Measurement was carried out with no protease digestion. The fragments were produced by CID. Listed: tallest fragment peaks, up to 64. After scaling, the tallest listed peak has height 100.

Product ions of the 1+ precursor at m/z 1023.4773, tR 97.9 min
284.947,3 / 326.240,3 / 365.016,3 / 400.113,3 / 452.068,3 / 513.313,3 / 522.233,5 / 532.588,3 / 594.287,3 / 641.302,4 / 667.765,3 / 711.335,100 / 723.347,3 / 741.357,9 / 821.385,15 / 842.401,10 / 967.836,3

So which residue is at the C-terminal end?
Y (tyrosine).

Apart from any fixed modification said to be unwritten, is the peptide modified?
No modifications to list.

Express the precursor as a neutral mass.
1022.470 Da = 1 × (m/z − 1.00728).

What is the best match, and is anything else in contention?
SPQPPSFTY (near certain, 98%)

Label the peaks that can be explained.
594.287 → b6
711.335 → y6
723.347 → b7-18
741.357 → b7
821.385 → y7-18
842.401 → b8

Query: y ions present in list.
y6.

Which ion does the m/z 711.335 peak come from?
m/z 711.335 represents y6, namely the last 6 residues (PPSFTY), charge 1+.

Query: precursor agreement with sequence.
Compared with the calculated m/z (1023.4782), the error amounts to -0.9 ppm.